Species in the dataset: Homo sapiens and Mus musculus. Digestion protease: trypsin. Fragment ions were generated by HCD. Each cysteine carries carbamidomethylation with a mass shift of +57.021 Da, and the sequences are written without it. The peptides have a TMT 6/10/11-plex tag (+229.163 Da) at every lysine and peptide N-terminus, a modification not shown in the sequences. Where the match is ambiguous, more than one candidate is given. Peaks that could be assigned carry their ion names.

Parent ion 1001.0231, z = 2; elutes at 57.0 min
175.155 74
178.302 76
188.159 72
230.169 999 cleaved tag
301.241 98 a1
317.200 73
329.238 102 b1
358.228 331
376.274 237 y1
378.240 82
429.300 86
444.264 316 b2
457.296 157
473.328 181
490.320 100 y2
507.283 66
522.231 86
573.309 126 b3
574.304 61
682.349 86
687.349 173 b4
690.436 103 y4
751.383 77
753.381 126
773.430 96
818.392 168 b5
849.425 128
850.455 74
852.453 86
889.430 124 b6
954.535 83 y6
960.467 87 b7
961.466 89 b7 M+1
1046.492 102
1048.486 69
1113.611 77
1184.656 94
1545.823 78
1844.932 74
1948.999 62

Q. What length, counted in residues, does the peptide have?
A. 14 amino acid residues.

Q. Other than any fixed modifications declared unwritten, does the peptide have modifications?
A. Nope.

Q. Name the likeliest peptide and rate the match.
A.
1. VDENMAASTYSLNK, probability 99%

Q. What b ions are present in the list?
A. b1, b2, b3, b4, b5, b6 and b7.

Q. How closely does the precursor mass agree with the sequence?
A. The calculated m/z is 1001.0218, so the error is +1.3 ppm.

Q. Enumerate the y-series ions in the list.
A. y1, y2, y4 and y6.

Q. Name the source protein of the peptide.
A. Protein TANC2 (Tanc2, A2A690, Mus musculus), residues 228 to 241.